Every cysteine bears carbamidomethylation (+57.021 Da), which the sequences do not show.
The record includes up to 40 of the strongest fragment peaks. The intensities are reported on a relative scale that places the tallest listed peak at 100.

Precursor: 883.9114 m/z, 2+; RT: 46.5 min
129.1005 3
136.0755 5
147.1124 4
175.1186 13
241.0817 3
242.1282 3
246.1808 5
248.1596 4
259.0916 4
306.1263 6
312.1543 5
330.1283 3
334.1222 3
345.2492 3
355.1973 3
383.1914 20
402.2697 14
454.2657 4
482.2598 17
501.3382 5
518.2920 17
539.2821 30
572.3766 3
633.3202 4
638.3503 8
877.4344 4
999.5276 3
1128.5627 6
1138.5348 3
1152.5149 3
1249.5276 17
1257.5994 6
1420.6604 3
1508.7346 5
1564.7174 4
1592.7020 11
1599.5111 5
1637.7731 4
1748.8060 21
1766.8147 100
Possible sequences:
1) EEAYEENIRDLTER, probability 90%
Modified residues: none | Elemental formula: C73H115N21O30 | Monoisotopic mass: 1765.8119 Da | Mass error: -2.1 ppm | Measured neutral mass: 1765.808 Da | Order not shown by the fragments: Y4-R9, L11-E13
Annotated peaks: imm Y = 136.0755 | y1+ = 175.1186 | b2-H2O+ = 241.0817 | b2+ = 259.0916 | b3+ = 330.1283 | y4+ = 518.2920 | y5+ = 633.3202 | y8-NH3+ = 999.5276 | y9-NH3+ = 1128.5627 | b10+ = 1249.5276 | y10-NH3+ = 1257.5994 | y11-NH3+ = 1420.6604 | y12+ = 1508.7346 | a13+ = 1564.7174 | b13+ = 1592.7020 | y13+ = 1637.7731 | precursor+ = 1766.8147

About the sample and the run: Sampled organism(s): Schistosoma mansoni. Recorded for this sample: material: esophageal fragment of adult worm; time: adult, 45 days after mouse infection. Proteolysis was carried out with trypsin. Instrument: Q Exactive HF.